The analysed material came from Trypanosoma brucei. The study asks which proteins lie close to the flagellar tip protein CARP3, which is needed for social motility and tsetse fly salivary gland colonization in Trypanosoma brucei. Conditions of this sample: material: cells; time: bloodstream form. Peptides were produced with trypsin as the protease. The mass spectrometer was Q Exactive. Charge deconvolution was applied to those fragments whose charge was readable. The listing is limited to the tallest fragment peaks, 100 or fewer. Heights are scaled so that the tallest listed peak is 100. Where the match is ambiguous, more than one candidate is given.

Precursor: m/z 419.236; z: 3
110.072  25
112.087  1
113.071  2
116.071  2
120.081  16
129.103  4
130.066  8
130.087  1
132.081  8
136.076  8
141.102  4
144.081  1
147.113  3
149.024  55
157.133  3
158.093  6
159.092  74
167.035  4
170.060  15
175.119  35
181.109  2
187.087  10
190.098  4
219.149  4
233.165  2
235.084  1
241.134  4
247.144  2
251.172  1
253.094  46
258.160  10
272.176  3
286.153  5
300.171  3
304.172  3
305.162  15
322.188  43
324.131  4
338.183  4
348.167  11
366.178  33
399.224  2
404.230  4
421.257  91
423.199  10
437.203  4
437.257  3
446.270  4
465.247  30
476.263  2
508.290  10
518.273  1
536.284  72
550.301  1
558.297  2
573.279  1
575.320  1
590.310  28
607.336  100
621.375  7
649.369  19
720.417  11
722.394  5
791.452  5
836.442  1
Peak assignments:
m/z 607.336: y4
m/z 421.257: y3
m/z 159.092: imm(W)
m/z 536.284: b5
m/z 253.094: b2
m/z 322.188: y2
m/z 175.119: y1
m/z 366.178: b3
m/z 465.247: b4
m/z 590.310: y4-NH3
m/z 110.072: imm(H)
m/z 649.369: b6
m/z 120.081: imm(F)
m/z 305.162: y2-NH3
m/z 348.167: b3-H2O
m/z 720.417: y5
m/z 258.160: internal WV-CO
m/z 508.290: a5
m/z 621.375: a6
m/z 158.093: y1-NH3
m/z 286.153: internal WV
m/z 791.452: y6
m/z 338.183: a3
m/z 219.149: internal VF-CO
m/z 404.230: y3-NH3
m/z 272.176: internal LW-CO
m/z 437.257: y7-NH3(2+)
m/z 304.172: y4(2+)
m/z 300.171: internal LW
m/z 399.224: internal DIVA
m/z 247.144: internal VF
m/z 518.273: b5-H2O
m/z 235.084: b2-H2O
m/z 112.087: imm(R-NH3)
Suggested sequence: HDIVALWVFR
Match probability: 99%
Alternative assignments: -
Calculated monoisotopic mass: 1254.6873 Da; Bonds covered: 8 of 9; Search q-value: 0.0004; Precursor neutral mass: 1254.686 Da; Stretches of unproven order: H1-D2